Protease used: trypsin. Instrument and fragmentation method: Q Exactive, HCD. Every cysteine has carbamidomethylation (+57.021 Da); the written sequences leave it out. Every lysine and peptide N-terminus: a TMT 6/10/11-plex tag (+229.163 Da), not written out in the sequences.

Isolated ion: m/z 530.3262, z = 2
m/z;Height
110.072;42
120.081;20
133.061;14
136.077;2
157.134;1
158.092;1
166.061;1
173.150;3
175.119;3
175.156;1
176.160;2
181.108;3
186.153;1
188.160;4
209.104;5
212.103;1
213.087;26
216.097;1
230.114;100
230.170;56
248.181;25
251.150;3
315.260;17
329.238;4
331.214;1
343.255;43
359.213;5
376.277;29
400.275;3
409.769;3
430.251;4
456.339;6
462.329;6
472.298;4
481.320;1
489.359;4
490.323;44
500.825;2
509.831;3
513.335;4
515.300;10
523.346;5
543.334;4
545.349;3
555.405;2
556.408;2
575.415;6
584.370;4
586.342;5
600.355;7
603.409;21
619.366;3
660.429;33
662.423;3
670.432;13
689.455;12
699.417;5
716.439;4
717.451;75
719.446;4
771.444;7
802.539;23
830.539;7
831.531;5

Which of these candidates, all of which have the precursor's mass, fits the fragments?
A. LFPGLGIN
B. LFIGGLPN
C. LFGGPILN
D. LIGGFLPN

(B)
Matched b and y ions: 3 for A, 8 for B, 3 for C and 6 for D.

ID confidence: 99%
Peak identities:
  230.114 y2
  717.451 b5
  230.170 tag ion
  490.323 b2
  343.255 b1
  660.429 b4
  213.087 y2-NH3
  802.539 a6
  603.409 b3
  120.081 immonium F
  315.260 a1
  133.061 y1
  689.455 a5
  830.539 b6
  575.415 a3
  462.329 a2
  212.103 y2-H2O